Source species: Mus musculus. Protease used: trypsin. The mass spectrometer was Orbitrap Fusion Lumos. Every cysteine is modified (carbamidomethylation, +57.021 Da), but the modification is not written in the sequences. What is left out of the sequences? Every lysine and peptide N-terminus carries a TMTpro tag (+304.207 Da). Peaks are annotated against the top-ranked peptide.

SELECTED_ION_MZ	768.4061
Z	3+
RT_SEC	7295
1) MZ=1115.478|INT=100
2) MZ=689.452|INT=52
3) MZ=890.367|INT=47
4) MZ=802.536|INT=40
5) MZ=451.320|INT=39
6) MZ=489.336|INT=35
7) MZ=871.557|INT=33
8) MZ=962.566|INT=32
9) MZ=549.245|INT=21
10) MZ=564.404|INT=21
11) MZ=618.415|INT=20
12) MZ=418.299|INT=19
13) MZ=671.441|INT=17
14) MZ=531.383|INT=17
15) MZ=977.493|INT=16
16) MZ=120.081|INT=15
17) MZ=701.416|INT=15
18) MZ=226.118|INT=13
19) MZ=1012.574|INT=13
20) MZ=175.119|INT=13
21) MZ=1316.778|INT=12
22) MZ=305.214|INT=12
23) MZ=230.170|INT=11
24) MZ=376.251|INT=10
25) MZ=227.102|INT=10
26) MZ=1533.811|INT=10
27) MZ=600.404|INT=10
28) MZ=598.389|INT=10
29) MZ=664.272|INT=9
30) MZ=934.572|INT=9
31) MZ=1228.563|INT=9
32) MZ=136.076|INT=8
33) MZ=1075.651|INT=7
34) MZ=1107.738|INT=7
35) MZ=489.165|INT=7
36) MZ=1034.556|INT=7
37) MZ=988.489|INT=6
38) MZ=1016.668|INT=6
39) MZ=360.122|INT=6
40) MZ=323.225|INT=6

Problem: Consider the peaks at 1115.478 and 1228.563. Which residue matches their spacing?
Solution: Delta = 113.085; match: leucine or isoleucine (L/I) (residue mass 113.084).

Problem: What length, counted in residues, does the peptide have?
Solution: The peptide is 17 residues long.

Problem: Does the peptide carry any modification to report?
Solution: Negative.

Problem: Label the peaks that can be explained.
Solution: y_1 at 175.119 | y_4 at 549.245 | y_5 at 664.272 | y_7 at 890.367 | y_9 at 1115.478 | y_10 at 1228.563 | b_1 at 418.299 | b_2 at 531.383 | b_3 at 618.415 | b_4 at 689.452 | b_5 at 802.536 | b_6 at 962.566 | b_7 at 1075.651 | b_3-H2O at 600.404 | b_4-H2O at 671.441 | a_6 at 934.572 | int. PQ at 226.118 | int. PE at 227.102 | whole tag at 305.214

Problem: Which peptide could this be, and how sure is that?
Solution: LLSALCILPQPEDMNER (confident, 99%)